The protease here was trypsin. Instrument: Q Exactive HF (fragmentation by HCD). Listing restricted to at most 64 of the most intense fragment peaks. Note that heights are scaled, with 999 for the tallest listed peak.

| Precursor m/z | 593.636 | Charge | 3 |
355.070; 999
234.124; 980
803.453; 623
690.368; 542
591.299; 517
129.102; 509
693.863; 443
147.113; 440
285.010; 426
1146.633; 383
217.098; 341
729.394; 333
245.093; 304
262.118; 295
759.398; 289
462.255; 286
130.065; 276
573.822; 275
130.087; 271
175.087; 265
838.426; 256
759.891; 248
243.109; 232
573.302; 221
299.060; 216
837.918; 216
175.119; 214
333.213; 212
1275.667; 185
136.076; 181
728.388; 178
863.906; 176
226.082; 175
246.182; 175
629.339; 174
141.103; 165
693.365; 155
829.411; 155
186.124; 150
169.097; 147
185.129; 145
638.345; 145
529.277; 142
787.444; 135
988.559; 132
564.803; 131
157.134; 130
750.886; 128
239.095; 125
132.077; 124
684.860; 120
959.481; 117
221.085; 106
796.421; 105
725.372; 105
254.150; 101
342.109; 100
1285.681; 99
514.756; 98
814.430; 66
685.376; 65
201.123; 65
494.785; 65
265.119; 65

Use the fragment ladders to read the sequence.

Precursor: m/z 593.636; charge: 3+; neutral mass: 1777.886 Da.

In the y series, reading runs from the C-terminus and begins at water plus a proton (19.018):
y1 147.113: +128.095 = K
y2 246.182: +99.069 = V
y3 333.213: +87.031 = S
y4 462.255: +129.042 = E
y5 591.299: +129.044 = E
y6 690.368: +99.069 = V
y7 803.453: +113.085 = L/I
y8 988.559: +185.106 = K(+57.02)
y10 1146.633: +158.074 = a gap, perhaps A + S, or G + T
y11 1275.667: +129.034 = E
Subtract the last y ion from the whole peptide (MH+): 503.23 = a stretch of undetermined residues

So far the sequence reads {503.23}E{158.074}K[Carbamidomethyl]LVEESVK, with masses in place of the unread parts. Any L could be I.

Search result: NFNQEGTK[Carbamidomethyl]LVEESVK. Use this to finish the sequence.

503.23 Da is NFNQ, whose residues add up to 503.213.
158.074 Da is GT, whose residues add up to 158.069.
The peptide's calculated mass is 1777.885 Da.

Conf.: high, 90%
Explained peaks:
y1 147.113
y2 246.182
y3 333.213
y4 462.255
y5 591.299
y6 690.368
y7 803.453
y8 988.559
y8++ 494.785
y10 1146.633
y10++ 573.822
y11 1275.667
y11++ 638.345
y13++ 759.398
b2 262.118
y1-H2O 129.102
y1-NH3 130.087
y11-H2O++ 629.339
y12-H2O++ 693.365
y12-NH3++ 693.863
y13-NH3++ 750.886
b2-NH3 245.093
a2 234.124
internal-NQ 243.109